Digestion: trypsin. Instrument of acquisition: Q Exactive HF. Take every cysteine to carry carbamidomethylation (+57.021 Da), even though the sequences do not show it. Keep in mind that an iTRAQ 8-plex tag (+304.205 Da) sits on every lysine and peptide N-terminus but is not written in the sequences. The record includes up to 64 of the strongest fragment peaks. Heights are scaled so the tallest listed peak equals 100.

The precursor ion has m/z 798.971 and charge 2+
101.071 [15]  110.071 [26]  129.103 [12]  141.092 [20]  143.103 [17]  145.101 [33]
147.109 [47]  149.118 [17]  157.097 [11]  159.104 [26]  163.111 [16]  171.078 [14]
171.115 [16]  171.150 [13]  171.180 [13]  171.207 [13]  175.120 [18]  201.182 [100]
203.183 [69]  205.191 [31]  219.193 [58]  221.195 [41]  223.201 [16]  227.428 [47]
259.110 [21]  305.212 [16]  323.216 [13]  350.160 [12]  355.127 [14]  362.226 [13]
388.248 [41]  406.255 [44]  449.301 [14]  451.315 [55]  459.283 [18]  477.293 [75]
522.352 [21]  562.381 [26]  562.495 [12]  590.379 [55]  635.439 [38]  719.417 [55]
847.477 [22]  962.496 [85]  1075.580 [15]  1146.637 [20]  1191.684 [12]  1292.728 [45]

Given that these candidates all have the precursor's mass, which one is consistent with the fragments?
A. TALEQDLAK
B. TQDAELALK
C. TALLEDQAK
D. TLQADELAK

A
Matches among the b and y ions: 12 for A, 6 for B, 8 for C and 8 for D.

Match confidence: 0.99
Interpreted peaks:
y1: 451.315
y2: 522.352
y3: 635.439
y8: 1191.684
b1: 406.255
b2: 477.293
b3: 590.379
b4: 719.417
b5: 847.477
b6: 962.496
b7: 1075.580
b8: 1146.637
b2-H2O: 459.283
a2: 449.301
a3: 562.381
imm. Q: 101.071
tag ion: 305.212